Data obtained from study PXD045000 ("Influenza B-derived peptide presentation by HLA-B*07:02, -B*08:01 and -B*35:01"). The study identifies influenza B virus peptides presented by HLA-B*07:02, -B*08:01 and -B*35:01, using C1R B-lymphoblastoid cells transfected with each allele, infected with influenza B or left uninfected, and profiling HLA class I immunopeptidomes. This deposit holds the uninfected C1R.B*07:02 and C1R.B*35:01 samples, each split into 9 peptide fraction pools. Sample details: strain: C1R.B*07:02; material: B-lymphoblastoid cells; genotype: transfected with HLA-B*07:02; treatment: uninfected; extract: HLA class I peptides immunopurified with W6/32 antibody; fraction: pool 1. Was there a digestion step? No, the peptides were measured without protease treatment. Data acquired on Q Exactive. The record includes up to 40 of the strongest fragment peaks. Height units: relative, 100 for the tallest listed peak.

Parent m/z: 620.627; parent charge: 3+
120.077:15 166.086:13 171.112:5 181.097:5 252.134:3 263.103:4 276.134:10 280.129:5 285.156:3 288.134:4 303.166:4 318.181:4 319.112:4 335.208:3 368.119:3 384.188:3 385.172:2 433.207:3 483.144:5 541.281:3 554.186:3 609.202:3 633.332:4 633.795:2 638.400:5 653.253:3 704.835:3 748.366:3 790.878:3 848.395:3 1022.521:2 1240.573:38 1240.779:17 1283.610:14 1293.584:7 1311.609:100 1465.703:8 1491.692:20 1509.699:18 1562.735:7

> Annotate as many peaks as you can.
166.086 -> y1; 280.129 -> y2; 368.119 -> b3; 483.144 -> b4; 554.186 -> b5; 653.253 -> b6; 1240.573 -> b11; 1311.609 -> b12; 704.835 -> b13^2+; 1509.699 -> b14; 790.878 -> b15^2+; 263.103 -> y2-17; 1491.692 -> b14-18; 1562.735 -> b15-18; 1283.610 -> a12; 171.112 -> internal AV; 384.188 -> internal PTAN

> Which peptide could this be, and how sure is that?
#1 DDHDAVLRFNGAPTANF (very strong)